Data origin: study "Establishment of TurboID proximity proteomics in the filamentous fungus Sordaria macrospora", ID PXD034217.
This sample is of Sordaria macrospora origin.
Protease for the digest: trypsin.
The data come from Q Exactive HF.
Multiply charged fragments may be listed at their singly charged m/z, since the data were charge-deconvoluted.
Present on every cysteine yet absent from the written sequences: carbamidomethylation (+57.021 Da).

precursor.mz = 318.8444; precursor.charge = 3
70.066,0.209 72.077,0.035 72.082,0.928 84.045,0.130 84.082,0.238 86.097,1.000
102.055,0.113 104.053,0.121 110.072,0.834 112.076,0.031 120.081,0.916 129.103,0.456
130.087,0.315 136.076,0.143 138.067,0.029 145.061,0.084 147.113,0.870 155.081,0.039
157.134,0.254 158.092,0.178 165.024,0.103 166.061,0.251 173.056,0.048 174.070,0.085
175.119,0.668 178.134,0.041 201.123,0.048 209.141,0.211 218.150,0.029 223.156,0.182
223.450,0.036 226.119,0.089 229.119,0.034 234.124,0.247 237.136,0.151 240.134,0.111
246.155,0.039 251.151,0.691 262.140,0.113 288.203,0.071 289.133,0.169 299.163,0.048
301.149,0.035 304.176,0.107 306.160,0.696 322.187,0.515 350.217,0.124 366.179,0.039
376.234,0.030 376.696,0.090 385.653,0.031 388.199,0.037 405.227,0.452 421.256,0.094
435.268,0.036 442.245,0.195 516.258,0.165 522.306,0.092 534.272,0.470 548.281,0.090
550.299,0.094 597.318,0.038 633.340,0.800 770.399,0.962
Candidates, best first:
  ALHVEVMR [confident, 99%]
PTMs: none
Formula: C41H71N13O11S
Matched intensity: 68%
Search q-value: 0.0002
From protein: Fe2OG dioxygenase domain-containing protein (SMACR_02180, A0A8S8ZYS7)
Protein positions: 158-165
Residues whose order the peaks leave open: none
Annotated peaks: 72.082 [immonium V], 84.045 [immonium E-H2O], 86.097 [immonium L/I], 102.055 [immonium E], 104.053 [immonium M], 110.072 [immonium H], 157.134 [a2], 158.092 [y1-NH3], 175.119 [y1], 201.123 [internal VE-CO], 209.141 [internal HV-CO], 223.156 [internal LH-CO], 229.119 [internal VE], 237.136 [internal HV], 251.151 [internal LH], 289.133 [y2-NH3], 304.176 [b3-H2O], 306.160 [y2], 322.187 [b3], 350.217 [internal LHV], 366.179 [internal HVE], 376.696 [y6-H2O^2], 388.199 [y3-NH3], 405.227 [y3], 421.256 [b4], 442.245 [y7^2], 516.258 [y4-H2O], 522.306 [a5], 534.272 [y4], 550.299 [b5], 633.340 [y5], 770.399 [y6]